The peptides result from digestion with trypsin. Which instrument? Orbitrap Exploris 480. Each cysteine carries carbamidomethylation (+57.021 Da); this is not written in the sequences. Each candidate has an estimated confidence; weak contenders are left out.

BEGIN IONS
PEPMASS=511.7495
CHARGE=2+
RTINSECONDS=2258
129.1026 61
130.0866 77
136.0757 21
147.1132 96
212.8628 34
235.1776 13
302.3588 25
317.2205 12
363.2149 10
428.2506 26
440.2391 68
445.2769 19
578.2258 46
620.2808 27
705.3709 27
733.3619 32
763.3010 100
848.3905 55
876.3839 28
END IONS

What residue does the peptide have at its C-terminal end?
K = lysine.

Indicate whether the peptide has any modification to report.
Yes. Mods: formylation on the N-terminus.

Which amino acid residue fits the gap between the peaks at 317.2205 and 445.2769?
Spacing 128.0564 -> glutamine (Q), residue mass 128.0586.

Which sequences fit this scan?
(fo)-DYRDQGIK
Match confidence: strong

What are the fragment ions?
763.3010,b(6)
147.1132,y(1)
130.0866,y(1)-NH3
440.2391,y(7)^2
129.1026,y(1)-H2O
848.3905,a(7)
578.2258,b(4)
876.3839,b(7)
428.2506,y(4)-NH3
136.0757,Y immonium
445.2769,y(4)
317.2205,y(3)

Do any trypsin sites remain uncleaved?
The enzyme failed to cut after R3, giving a count of 1.

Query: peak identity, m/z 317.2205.
The peak at m/z 317.2205 belongs to y(3), i.e. the last 3 residues (GIK), charge 1+.